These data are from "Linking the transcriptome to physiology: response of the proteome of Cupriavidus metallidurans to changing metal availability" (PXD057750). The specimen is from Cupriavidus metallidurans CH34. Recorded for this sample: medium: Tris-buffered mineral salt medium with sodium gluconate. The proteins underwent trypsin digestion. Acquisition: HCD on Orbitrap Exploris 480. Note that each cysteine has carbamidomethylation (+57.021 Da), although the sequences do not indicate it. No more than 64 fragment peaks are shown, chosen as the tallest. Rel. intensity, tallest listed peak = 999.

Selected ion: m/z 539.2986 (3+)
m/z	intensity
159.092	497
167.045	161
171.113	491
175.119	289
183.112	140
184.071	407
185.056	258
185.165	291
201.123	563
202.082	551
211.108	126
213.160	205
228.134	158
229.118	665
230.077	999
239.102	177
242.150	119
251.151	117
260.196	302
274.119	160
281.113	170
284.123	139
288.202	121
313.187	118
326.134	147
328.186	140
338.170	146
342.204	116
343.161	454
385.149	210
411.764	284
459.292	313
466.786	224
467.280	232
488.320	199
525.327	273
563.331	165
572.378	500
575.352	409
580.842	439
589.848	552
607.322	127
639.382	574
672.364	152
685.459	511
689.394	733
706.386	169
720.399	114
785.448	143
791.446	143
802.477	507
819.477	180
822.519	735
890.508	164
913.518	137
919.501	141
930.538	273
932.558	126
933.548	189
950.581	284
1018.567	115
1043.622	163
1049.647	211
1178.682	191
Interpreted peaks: 689.394 [y_6] | 802.477 [y_7] | 159.092 [imm. W] | 171.113 [b_2] | 575.352 [y_5] | 175.119 [y_1] | 930.538 [y_8] | 488.320 [y_4] | 1043.622 [y_9] | 672.364 [y_6-NH3] | 785.448 [y_7-NH3] | 913.518 [y_8-NH3] | 288.202 [y_2]
Top candidate: AVESWLQLNSSLLR - firm
PTMs: none | Formula: C72H118N20O22 | Monoisotopic mass: 1614.8730 Da | Error: +0.6 ppm | Intensity explained: 23% | Bonds covered: 9 of 13 | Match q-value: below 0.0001 | Protein match: Uncharacterized protein (Rmet_0079, Q1LSB1) | Observed mass: 1614.874 Da